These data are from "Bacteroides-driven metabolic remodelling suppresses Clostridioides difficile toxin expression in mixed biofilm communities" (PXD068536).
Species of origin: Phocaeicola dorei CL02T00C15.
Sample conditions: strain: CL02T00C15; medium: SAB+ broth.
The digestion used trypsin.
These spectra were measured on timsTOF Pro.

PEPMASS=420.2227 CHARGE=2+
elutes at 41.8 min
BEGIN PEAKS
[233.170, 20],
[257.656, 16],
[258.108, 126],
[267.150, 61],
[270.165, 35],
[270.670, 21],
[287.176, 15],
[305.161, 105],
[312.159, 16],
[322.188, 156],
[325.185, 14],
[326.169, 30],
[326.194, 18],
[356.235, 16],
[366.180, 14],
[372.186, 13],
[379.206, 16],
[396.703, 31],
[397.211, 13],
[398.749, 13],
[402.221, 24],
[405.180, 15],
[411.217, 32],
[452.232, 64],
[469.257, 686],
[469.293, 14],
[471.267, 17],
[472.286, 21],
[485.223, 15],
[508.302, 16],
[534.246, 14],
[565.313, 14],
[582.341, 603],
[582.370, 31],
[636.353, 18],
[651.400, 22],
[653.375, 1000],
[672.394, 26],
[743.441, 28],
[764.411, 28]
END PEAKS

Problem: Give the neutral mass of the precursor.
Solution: With 1.00728 as the proton mass, (m/z − 1.00728) × 2 = 838.431 Da.

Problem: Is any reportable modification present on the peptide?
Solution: Nope.

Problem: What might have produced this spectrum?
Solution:
- GEALFFR | 0.99

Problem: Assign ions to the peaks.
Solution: b3 (258.108) | y2-17 (305.161) | y2 (322.188) | prec-18^2 (411.217) | y3-17 (452.232) | y3 (469.257) | y4-17 (565.313) | y4 (582.341) | y5-17 (636.353) | y5 (653.375) | y6-18 (764.411)

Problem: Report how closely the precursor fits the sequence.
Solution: Calculated m/z 420.2241 implies an error of -3.4 ppm.

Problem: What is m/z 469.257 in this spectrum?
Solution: That's y3 at m/z 469.257, in other words the last 3 residues (FFR), charge 1+.